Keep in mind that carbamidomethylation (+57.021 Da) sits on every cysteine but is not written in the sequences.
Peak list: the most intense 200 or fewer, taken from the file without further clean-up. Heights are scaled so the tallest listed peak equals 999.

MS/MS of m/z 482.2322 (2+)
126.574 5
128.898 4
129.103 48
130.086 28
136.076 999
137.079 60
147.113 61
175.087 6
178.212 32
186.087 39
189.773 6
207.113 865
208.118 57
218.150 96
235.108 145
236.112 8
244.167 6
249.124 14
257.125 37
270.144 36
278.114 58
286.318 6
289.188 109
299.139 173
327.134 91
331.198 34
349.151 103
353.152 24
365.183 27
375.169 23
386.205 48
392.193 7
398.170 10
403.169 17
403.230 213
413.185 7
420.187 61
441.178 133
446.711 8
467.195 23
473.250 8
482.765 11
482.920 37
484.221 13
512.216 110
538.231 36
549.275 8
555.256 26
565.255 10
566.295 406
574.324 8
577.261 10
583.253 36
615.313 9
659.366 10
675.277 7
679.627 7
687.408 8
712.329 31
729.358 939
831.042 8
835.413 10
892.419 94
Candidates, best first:
- AYYYNAAK (0.99)
Mods: none
Elemental formula: C46H62N10O13
Mass error: +0.1 ppm
Intensity explained: 91%
Protein match: Transcription elongation regulator 1 isoform X1 (LOC113507925, A0A7E5X0I1)
Order not shown by the fragments: none
Fragment annotation:
129.103,y1-18
130.086,y1-17
136.076,immonium Y
137.079,immonium Y iso1
147.113,y1
186.087,int NA
207.113,a2
208.118,a2 iso1
218.150,y2
235.108,b2
236.112,b2 iso1
257.125,int NAA
278.114,int YN
289.188,y3
299.139,int YY-28
327.134,int YY
349.151,int YNA
365.183,y6^2+
386.205,y4-17
398.170,b3
403.230,y4
420.187,int YNAA
441.178,int YYN
446.711,y7^2+
512.216,int YYNA
566.295,y5
675.277,b5
712.329,y6-17
729.358,y6
892.419,y7

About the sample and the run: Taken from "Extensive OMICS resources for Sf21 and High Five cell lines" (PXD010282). Species listed for the study: Spodoptera frugiperda and Trichoplusia ni. Experimental condition: strain: High Five; material: cells; extract: tryptic peptides, high pH reversed-phase prefractionated; method: MaxQuant Andromeda peak list, HCD FTMS. Proteins were subjected to digestion with trypsin. Multiply charged fragments may be listed at their singly charged m/z, since the data were charge-deconvoluted.